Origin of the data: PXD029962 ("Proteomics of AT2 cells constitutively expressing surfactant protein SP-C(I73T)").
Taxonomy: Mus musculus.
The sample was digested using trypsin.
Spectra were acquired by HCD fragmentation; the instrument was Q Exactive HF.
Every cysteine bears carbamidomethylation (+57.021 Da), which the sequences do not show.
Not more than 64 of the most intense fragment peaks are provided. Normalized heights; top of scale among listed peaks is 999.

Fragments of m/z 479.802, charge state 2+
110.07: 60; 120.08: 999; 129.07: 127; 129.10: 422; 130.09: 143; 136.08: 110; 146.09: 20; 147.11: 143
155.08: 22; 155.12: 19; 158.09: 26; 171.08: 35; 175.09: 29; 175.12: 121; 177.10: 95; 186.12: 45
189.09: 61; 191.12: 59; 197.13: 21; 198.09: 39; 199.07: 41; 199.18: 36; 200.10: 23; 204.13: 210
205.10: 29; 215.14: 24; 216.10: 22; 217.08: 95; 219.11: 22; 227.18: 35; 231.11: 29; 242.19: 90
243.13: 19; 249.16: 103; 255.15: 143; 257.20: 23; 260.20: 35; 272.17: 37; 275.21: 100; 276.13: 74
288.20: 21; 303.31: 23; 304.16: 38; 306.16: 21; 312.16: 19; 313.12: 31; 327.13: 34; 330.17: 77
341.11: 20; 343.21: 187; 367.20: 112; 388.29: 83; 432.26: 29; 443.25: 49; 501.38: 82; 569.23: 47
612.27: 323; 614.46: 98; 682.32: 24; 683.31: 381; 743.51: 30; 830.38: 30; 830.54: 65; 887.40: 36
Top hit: GASEIILKK
Estimated probability: 70%
Other possibilities: GASEILLKK (prob. 30%)
These differ only by I and L, which have the same mass.
Precursor neutral mass: 957.589 Da
Explained peaks (top candidate): y1 +K = 147.11; y2 +K = 275.21; y3 +L = 388.29; y4 +I = 501.38; y5 +I = 614.46; y6 +E = 743.51; y7 +S = 830.54; b2 +GA = 129.07; b3 +S = 216.10; y1-18 = 129.10; y1-17 = 130.09; y2-18 = 257.20; b3-18 = 198.09; b4-18 = 327.13